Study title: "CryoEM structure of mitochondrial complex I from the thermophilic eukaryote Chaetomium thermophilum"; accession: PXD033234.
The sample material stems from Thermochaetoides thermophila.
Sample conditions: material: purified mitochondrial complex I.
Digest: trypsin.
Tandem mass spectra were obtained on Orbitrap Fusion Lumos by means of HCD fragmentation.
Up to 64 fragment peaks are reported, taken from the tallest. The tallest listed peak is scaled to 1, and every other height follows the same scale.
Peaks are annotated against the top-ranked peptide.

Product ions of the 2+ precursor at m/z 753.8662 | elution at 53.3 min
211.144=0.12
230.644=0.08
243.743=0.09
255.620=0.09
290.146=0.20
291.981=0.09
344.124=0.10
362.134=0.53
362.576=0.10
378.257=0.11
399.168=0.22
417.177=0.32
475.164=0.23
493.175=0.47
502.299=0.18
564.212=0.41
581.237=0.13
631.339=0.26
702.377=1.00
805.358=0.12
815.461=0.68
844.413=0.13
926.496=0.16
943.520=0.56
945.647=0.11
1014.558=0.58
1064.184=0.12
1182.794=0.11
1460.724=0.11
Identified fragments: 290.146 y2, 502.299 y4, 631.339 y5, 702.377 y6, 815.461 y7, 943.520 y8, 1014.558 y9, 362.134 b3, 493.175 b4, 564.212 b5, 805.358 b7, 926.496 y8-NH3, 344.124 b3-H2O, 475.164 b4-H2O
Peptide: [-17.0265]-QYSMAQIAELVDR (99%)
Modifications: cyclisation to pyroglutamate on the N-terminus; Precursor error: -0.4 ppm; Species: Chaetomium thermophilum